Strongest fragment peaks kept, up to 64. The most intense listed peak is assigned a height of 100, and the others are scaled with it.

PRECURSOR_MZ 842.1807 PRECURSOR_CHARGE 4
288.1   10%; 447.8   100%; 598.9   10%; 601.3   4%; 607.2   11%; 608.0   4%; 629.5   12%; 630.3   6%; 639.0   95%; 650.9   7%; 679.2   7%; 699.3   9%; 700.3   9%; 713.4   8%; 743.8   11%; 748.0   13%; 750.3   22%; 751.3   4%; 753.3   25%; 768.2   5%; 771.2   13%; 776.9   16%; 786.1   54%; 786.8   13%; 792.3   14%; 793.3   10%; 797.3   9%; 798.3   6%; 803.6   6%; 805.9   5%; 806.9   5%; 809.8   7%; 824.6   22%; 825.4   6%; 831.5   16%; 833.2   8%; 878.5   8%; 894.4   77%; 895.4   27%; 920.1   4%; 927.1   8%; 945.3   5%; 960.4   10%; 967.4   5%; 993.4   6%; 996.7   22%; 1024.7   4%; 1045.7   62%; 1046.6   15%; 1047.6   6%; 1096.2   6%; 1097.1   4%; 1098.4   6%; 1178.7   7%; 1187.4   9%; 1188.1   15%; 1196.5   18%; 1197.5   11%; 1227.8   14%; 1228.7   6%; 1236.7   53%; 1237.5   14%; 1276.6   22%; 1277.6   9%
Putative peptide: [+229.1629]-ASGSFAPISQTPPSFS[+79.9663]PPPPLVPPAPEDLR [90%] or [+229.1629]-ASGSFAPISQTPPS[+79.9663]FSPPPPLVPPAPEDLR [5%]
Too few site-determining ions to place the modification firmly.
Molecular formula: C149[13C]4H235N35[15N]O47P
Monoisotopic mass: 3364.6948 Da
Error: -0.3 ppm
Intensity explained: 62%
Bond coverage: 14 of 29
From protein: Sorbin and SH3 domain-containing protein 1 (SORBS1, Q9BX66)
Protein's organism: Homo sapiens
Observed mass: 3364.694 Da
Stretches of unproven order: A1-F5, P7-I8, S9-Q10, P12-F15, P19-L21, P24-A25, P26-D28, L29-R30
Annotated peaks for the first candidate: {"288.1": "y2 +LR", "629.5": "y5 +PED", "797.3": "y7 +PA", "894.4": "y8 +P", "447.8": "y8(2+)", "993.4": "y9 +V", "650.9": "y12(2+) +PPL", "699.3": "y13(2+) +P", "748.0": "y14(2+) +P", "831.5": "y15(2+) +S[+79.9663]", "1045.7": "y19(2+)", "1096.2": "y20(2+) +T", "679.2": "b5", "750.3": "b6 +A", "960.4": "b8 +PI", "1276.6": "b11 +SQT", "639.0": "b11(2+)", "1236.7": "b22(2+)", "1188.1": "b22-H3PO4(2+)", "1227.8": "b22-H2O(2+)", "996.7": "y19-H3PO4(2+) or y18(2+)", "630.3": "y5 M+1", "751.3": "b6 M+1", "798.3": "y7 M+1", "895.4": "y8 M+1", "1277.6": "b11 M+1"}

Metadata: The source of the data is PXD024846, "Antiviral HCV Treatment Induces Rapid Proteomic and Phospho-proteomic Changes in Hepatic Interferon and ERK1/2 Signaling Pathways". organism=Homo sapiens. Sample conditions: material: liver biopsy; clinical group: chronic hepatitis C virus infection; treatment: before and after direct-acting antiviral therapy mixed in TMT plex. Recorded on Orbitrap Fusion. The fragment scans are low resolution (about ±0.5 m/z).